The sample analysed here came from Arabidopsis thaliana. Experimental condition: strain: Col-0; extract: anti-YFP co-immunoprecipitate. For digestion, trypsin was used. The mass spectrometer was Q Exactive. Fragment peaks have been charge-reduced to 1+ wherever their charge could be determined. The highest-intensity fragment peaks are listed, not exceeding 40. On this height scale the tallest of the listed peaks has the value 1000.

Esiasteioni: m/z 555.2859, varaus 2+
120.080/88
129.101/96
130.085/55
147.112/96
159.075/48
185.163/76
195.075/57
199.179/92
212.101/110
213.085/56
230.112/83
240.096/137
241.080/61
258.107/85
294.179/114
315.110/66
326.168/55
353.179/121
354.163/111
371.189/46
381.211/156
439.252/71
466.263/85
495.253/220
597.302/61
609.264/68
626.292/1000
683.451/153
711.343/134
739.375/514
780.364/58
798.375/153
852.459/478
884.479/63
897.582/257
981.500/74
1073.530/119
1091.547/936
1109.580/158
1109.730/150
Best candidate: QELIMNSFK
Match confidence: very strong, 99%
PTMs: none
Elemental formula: C49H80N12O15S
Mass error: -1.3 ppm
Explained intensity: 62%
Cleavages seen: 8 of 8
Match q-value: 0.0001
Assigned peaks: 120.080 = immonium F | 129.101 = y1-H2O | 130.085 = y1-NH3 | 147.112 = y1 | 230.112 = a2 | 240.096 = b2-H2O | 241.080 = b2-NH3 | 258.107 = b2 | 294.179 = y2 | 353.179 = b3-H2O | 354.163 = b3-NH3 | 371.189 = b3 | 381.211 = y3 | 466.263 = b4-H2O | 495.253 = y4 | 597.302 = b5-H2O | 609.264 = y5-NH3 | 626.292 = y5 | 711.343 = b6-H2O | 739.375 = y6 | 798.375 = b7-H2O | 852.459 = y7 | 981.500 = y8